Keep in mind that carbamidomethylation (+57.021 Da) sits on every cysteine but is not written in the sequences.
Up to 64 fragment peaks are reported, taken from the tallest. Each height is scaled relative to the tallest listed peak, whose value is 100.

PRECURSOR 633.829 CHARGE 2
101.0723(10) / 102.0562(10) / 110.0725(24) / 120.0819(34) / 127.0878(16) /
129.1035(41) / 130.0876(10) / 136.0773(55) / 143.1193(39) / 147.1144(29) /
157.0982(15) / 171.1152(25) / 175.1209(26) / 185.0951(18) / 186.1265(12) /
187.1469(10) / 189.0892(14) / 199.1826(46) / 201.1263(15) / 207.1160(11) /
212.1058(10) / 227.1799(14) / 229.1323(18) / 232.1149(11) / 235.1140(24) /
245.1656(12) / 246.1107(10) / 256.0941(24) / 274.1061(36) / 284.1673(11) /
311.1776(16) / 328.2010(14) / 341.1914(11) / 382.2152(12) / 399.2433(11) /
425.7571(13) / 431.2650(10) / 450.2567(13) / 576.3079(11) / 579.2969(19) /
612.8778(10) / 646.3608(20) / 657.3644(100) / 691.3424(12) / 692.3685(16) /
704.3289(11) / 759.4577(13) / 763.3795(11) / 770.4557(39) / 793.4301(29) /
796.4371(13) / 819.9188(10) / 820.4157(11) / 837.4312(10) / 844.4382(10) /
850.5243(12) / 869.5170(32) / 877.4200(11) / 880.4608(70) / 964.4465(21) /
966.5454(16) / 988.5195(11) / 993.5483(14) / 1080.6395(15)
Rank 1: DGTLSTIEFQR
Conf.: tentative, 50%
Other contenders: DGTLSTLEFQR (tentative, 50%)
Peak assignments (first sequence):
101.0723(10) [imm(Q)] / 102.0562(10) [imm(E)] / 110.0725(24) [?] / 120.0819(34) [imm(F)] / 127.0878(16) [?] /
129.1035(41) [?] / 130.0876(10) [?] / 136.0773(55) [?] / 143.1193(39) [?] / 147.1144(29) [?] /
157.0982(15) [?] / 171.1152(25) [?] / 175.1209(26) [y1] / 185.0951(18) [?] / 186.1265(12) [?] /
187.1469(10) [?] / 189.0892(14) [?] / 199.1826(46) [?] / 201.1263(15) [?] / 207.1160(11) [?] /
212.1058(10) [?] / 227.1799(14) [?] / 229.1323(18) [?] / 232.1149(11) [?] / 235.1140(24) [?] /
245.1656(12) [?] / 246.1107(10) [a3] / 256.0941(24) [b3-H2O] / 274.1061(36) [b3] / 284.1673(11) [?] /
311.1776(16) [?] / 328.2010(14) [?] / 341.1914(11) [?] / 382.2152(12) [?] / 399.2433(11) [?] /
425.7571(13) [?] / 431.2650(10) [?] / 450.2567(13) [y3] / 576.3079(11) [y10++] / 579.2969(19) [y4] /
612.8778(10) [?] / 646.3608(20) [?] / 657.3644(100) [?] / 691.3424(12) [?] / 692.3685(16) [y5] /
704.3289(11) [?] / 759.4577(13) [?] / 763.3795(11) [?] / 770.4557(39) [?] / 793.4301(29) [y6] /
796.4371(13) [?] / 819.9188(10) [?] / 820.4157(11) [?] / 837.4312(10) [?] / 844.4382(10) [?] /
850.5243(12) [?] / 869.5170(32) [?] / 877.4200(11) [?] / 880.4608(70) [y7] / 964.4465(21) [?] /
966.5454(16) [?] / 988.5195(11) [?] / 993.5483(14) [y8] / 1080.6395(15) [?]

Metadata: organism=Homo sapiens. Experimental condition: strain: HK-2; material: cells. Protease: trypsin. For these measurements the instrument was Q Exactive and fragmentation was done by HCD.